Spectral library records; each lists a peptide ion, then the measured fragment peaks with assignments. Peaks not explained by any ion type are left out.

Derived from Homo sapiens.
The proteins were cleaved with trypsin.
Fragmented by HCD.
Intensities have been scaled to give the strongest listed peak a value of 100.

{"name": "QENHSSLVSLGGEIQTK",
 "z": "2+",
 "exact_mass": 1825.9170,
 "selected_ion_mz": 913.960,
 "productMz": [110.071,130.086,147.112,248.160,358.208,359.191,376.217,489.302,492.187,579.219,618.351,732.383,779.334,845.460,878.404,895.415,904.959,905.457,932.498,1031.565,1231.679,1318.712],
 "I": [2,1,2,10,4,3,5,5,3,3,2,11,4,5,8,8,37,100,20,9,5,11],
 "ann": ["H immonium","y1-NH3","y1","y2","y3-H2O","y3-NH3","y3","y4","b4-NH3","b5-NH3","y5","y7","b7-NH3","y8","b8-NH3","b8","prec-H2O++","prec-NH3++","y9","y10","y12","y13"]}
Assignment confidence: fairly confident